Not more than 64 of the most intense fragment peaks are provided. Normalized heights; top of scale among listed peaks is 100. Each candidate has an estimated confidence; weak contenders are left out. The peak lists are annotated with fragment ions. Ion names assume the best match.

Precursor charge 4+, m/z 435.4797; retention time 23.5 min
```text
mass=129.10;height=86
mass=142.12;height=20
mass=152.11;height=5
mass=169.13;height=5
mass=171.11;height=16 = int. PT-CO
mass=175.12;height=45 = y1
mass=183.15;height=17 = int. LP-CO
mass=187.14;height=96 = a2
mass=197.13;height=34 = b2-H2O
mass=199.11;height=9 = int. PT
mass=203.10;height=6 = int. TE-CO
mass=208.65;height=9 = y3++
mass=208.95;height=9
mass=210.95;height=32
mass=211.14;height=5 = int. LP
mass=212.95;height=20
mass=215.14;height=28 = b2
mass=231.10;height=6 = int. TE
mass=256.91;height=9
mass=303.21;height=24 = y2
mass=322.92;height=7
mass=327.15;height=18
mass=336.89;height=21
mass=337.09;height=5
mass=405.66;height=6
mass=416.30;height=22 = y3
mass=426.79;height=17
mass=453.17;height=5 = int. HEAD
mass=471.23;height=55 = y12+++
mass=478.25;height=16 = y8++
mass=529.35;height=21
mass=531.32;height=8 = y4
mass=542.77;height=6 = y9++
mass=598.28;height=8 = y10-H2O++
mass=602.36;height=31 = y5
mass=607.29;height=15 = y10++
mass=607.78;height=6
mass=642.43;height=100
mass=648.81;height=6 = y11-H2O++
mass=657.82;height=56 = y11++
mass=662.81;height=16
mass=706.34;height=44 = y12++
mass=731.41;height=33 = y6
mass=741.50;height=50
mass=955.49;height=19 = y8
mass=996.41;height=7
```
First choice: ITLPTEESHEADIKR (firm, 99%)
Modified residues: none; Elemental formula: C74H123N21O27; Intensity explained: 57%; Species: Saccharomyces cerevisiae

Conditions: Sample species: Saccharomyces cerevisiae. Experimental condition: strain: BY4741; material: cells; genotype: ARD1-protein A tagged; treatment: bait Ard1p (NatA); extract: IgG affinity purification of translating ribosomes (sel-TRAP). The enzyme used for digestion was trypsin. Instrument: Q Exactive (fragmentation by HCD).